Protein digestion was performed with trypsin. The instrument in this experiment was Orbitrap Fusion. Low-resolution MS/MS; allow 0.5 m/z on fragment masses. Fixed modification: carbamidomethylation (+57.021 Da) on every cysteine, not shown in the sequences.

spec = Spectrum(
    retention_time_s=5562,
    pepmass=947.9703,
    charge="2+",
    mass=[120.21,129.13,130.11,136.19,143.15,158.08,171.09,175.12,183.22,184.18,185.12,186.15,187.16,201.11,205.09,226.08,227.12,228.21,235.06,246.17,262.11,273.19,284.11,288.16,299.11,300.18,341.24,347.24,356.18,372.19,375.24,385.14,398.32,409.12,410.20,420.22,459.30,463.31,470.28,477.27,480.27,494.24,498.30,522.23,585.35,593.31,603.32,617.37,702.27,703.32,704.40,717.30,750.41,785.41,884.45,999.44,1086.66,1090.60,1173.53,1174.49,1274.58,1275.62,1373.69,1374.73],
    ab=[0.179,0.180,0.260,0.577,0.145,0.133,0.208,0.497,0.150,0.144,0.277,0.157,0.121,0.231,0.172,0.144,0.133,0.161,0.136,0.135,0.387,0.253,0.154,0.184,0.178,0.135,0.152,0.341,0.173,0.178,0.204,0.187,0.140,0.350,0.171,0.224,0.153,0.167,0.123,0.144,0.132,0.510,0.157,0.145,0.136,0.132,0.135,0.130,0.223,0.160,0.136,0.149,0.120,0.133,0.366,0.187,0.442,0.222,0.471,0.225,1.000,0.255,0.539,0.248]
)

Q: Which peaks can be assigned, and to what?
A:
- 175.12: y1
- 459.30: y4
- 785.41: y6
- 884.45: y7
- 999.44: y8
- 1086.66: y9
- 1173.53: y10
- 1274.58: y11
- 1373.69: y12
- 205.09: b2
- 409.12: b4
- 522.23: b5
- 158.08: y1-NH3
- 603.32: b6-H2O
- 494.24: a5
- 593.31: a6
- 136.19: Imm-Y
- 1174.49: y10 13C
- 1275.62: y11 13C
- 1374.73: y12 13C

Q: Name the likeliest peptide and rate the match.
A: FGFGIVTSSDVYYQGVR [confident]

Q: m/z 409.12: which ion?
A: At m/z 409.12: b4, corresponding to the first 4 residues (FGFG), charge 1+.

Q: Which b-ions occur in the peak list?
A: b2, b4 and b5.

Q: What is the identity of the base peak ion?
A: The identity of the m/z 1274.58 peak is y11: the last 11 residues (TSSDVYYQGVR), charge 1+.